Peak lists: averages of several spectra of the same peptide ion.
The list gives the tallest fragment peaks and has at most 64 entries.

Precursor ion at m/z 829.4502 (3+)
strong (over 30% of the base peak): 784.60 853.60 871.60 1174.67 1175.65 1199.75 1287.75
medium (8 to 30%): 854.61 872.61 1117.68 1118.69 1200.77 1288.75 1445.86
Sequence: RGSIVSLASVASAIGGTGPHVYTASK
How sure: uncertain
Marked peaks: 1117.68 (y11); 1174.67 (y12 +G); 1287.75 (y13 +I); 1445.86 (y15 +SA); 784.60 (b8); 871.60 (b9 +S); 1199.75 (b13); 853.60 (b9-H2O); 872.61 (b9 isotope); 1118.69 (y11 isotope); 1175.65 (y12 isotope); 1200.77 (b13 isotope); 1288.75 (y13 isotope)

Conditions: This sample is of Zea mays origin. Ions fragmented via HCD. Fragment m/z values are accurate only to about 0.5.